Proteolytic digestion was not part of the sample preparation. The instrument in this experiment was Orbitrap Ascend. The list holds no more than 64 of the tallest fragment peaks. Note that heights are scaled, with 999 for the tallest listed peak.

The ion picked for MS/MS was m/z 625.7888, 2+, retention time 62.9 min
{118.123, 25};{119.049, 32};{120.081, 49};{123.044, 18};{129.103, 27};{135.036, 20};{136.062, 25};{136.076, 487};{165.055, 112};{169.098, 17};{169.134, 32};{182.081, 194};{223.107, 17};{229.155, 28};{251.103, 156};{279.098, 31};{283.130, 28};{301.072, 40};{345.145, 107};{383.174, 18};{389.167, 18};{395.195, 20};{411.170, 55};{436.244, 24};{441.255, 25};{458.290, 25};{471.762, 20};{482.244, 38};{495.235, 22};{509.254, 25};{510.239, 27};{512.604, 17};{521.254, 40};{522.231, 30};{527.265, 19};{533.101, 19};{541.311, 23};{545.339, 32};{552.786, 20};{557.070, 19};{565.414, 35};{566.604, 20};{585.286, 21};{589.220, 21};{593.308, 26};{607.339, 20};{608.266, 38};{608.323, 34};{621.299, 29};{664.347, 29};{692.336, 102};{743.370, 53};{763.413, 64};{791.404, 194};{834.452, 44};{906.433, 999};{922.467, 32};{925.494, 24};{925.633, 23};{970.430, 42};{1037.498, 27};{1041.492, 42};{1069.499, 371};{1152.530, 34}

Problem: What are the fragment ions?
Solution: 182.081 (y1+ +Y) | 345.145 (y2+ +Y) | 251.103 (b2+ +YS) | 522.231 (b4+ +DR) | 621.299 (b5+ +V) | 692.336 (b6+ +A) | 791.404 (b7+ +V) | 906.433 (b8+ +D) | 1069.499 (b9+ +Y) | 223.107 (a2+) | 593.308 (a5+) | 664.347 (a6+) | 763.413 (a7+) | 279.098 (internal-DY) | 136.076 (immonium Y)

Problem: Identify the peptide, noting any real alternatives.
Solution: YSDRVAVDYY
Probability: 99%